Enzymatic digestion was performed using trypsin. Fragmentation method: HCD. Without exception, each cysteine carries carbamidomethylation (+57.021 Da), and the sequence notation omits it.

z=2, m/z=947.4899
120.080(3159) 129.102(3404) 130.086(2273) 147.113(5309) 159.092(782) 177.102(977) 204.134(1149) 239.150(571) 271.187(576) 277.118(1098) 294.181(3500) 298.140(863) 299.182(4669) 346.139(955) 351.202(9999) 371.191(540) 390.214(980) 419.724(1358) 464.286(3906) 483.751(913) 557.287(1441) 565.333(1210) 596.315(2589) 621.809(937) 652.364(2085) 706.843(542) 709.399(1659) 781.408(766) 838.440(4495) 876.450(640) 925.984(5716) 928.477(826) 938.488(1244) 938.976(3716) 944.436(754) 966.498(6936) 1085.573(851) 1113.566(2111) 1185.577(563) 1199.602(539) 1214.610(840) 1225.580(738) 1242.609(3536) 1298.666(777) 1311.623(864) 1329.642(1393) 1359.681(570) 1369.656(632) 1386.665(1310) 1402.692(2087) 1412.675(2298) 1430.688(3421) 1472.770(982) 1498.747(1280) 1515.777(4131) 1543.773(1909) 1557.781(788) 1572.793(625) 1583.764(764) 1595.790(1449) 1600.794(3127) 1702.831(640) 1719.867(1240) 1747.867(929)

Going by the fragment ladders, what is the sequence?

Precursor: m/z 947.4899; charge: 2+; neutral mass: 1892.965 Da.

y ladder, read from the C-terminal end, beginning with water plus a proton (19.018):
y1 147.113: +128.095 = K
y2 294.181: +147.068 = F
y3 351.202: +57.021 = G
y4 464.286: +113.084 = L/I
y5 565.333: +101.047 = T
y6 652.364: +87.031 = S
y7 781.408: +129.044 = E
y8 928.477: +147.069 = F
y10 1185.577: +257.100 = maybe A + W, or C(+57.02) + P, or E + Q; order not shown
y11 1298.666: +113.089 = L/I
y13 1498.747: +200.081 = maybe A + E; order not shown
y14 1595.790: +97.043 = P
Last y -> MH+ (whole peptide): 298.18 = an unread stretch

b series, N-terminal residue first, counted from a proton (1.007):
b 299.182: +298.175 = an unread stretch
b 596.315: +297.133 = an unread stretch
b 709.399: +113.084 = L/I
b 838.440: +129.041 = E
b 966.498: +128.058 = Q
b 1113.566: +147.068 = F
b 1242.609: +129.043 = E
b 1329.642: +87.033 = S
b 1430.688: +101.046 = T
b 1543.773: +113.085 = L/I
b 1600.794: +57.021 = G
b 1747.867: +147.073 = F
Last b ion to MH+ minus water: 128.09 = K

Result: [298.175 Da]P[200.081 Da]LEQFESTLGFK, incomplete where a mass is shown. L stands for leucine or isoleucine, which have the same mass.

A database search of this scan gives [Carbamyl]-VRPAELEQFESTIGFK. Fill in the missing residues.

298.175 = [Carbamyl]-VR (calculated 298.175)
200.081 = AE (calculated 200.080)
Peptide mass: 1892.963 Da (calculated).

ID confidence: 99%
Ions assigned: immonium F at 120.080, y1-H2O at 129.102, y1-NH3 at 130.086, y1 at 147.113, a2 at 271.187, internal-FE at 277.118, y2 at 294.181, internal-PAE at 298.140, b2 at 299.182, y3 at 351.202, internal-LEQ at 371.191, y4 at 464.286, b8 2+ at 483.751, b9 2+ at 557.287, y5 at 565.333, b5 at 596.315, b10 2+ at 621.809, y6 at 652.364, b12-H2O 2+ at 706.843, b6 at 709.399, y7 at 781.408, b7 at 838.440, y15 2+ at 876.450, y8 at 928.477, prec-H2O 2+ at 938.488, prec-NH3 2+ at 938.976, b8 at 966.498, a9 at 1085.573, b9 at 1113.566, y10 at 1185.577, a10 at 1214.610, b10-NH3 at 1225.580, b10 at 1242.609, y11 at 1298.666, b11-H2O at 1311.623, b11 at 1329.642, a12 at 1402.692, b12-H2O at 1412.675, b12 at 1430.688, y13 at 1498.747, a13 at 1515.777, b13 at 1543.773, a14 at 1572.793, b14-NH3 at 1583.764, y14 at 1595.790, b14 at 1600.794, a15 at 1719.867, b15 at 1747.867